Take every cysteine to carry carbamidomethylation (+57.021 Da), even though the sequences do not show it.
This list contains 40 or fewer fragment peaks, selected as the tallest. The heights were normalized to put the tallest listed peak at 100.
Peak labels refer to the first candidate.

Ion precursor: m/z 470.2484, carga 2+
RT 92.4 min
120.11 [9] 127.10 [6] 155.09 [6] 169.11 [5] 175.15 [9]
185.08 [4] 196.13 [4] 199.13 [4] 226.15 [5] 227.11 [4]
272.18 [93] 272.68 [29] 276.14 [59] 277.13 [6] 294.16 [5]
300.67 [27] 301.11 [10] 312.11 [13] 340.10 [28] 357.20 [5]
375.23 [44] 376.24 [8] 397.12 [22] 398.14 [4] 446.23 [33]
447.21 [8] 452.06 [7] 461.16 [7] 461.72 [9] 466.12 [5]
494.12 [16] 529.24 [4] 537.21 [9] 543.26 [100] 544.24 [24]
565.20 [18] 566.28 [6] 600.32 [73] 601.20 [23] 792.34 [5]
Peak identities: 175.15 y1 +R, 276.14 y2 +T, 375.23 y3 +V, 446.23 y4 +A, 543.26 y5 +P, 272.18 y5 2+, 600.32 y6 +G, 300.67 y6 2+, 340.10 b3 +[-17.0265]-QDL, 397.12 b4 +G, 494.12 b5 +P, 565.20 b6 +A, 199.13 a2, 312.11 a3, 466.12 a5, 537.21 a6, 461.16 precursor-H2O 2+, 376.24 y3 isotope, 398.14 b4 isotope, 447.21 y4 isotope, 544.24 y5 isotope, 566.28 b6 isotope, 601.20 y6 isotope
Candidate: [-17.0265]-QDLGPAVTR (prob. 0.99)
PTMs: cyclisation to pyroglutamate on the N-terminus
Matched intensity: 84%
Protein's organism: Mus musculus
Order taken from the database: Q1-L3

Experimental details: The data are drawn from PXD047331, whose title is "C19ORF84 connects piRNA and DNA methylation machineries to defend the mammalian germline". This one is from Mus musculus. Protease: trypsin. Setup: Orbitrap Fusion Lumos, HCD. Fragment masses are of low resolution, good to about 0.5 m/z.